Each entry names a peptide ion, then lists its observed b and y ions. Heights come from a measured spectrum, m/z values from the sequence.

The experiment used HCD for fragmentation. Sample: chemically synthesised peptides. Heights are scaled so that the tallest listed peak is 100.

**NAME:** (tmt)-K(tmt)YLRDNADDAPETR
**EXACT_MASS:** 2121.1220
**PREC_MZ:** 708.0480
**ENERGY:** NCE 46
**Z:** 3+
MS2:
175.119 (78) = y1+
276.167 (100) = y2+
294.218 (6) = b1++
375.749 (7) = b2++
432.291 (8) = b3++
502.262 (13) = y4+
510.342 (6) = b4++
567.855 (10) = b5++
573.299 (85) = y5+
587.428 (7) = b1+
624.877 (2) = b6++
660.395 (2) = b7++
688.326 (17) = y6+
717.909 (18) = b8++
750.491 (3) = b2+
775.422 (38) = b9++
803.353 (3) = y7+
810.941 (4) = b10++
874.390 (2) = y8+
988.433 (6) = y9+
1103.460 (2) = y10+
END

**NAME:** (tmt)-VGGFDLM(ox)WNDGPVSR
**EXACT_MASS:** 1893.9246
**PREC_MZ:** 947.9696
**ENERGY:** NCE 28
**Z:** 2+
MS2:
175.119 (5) = y1+
262.151 (2) = y2+
329.239 (16) = b1+
386.260 (4) = b2+
443.282 (2) = b3+
458.272 (2) = y4+
515.294 (100) = y5+
590.350 (3) = b4+
630.321 (2) = y6+
705.377 (24) = b5+
744.363 (2) = y7+
818.461 (4) = b6+
930.443 (3) = y8+
965.496 (3) = b7+
1190.562 (5) = y10+
1380.646 (11) = b10+
1566.701 (1) = y14+
END

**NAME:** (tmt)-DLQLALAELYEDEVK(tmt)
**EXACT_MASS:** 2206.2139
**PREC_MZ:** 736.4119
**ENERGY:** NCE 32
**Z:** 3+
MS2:
376.276 (100) = y1+
458.281 (2) = b2+
475.344 (52) = y2+
506.263 (2) = y6++
586.340 (17) = b3+
604.387 (32) = y3+
699.424 (25) = b4+
719.414 (60) = y4+
770.461 (83) = b5+
848.456 (57) = y5+
883.545 (48) = b6+
954.582 (24) = b7+
1011.520 (52) = y6+
1083.625 (59) = b8+
1124.604 (11) = y7+
1196.709 (21) = b9+
1253.646 (5) = y8+
1324.683 (3) = y9+
1359.772 (3) = b10+
END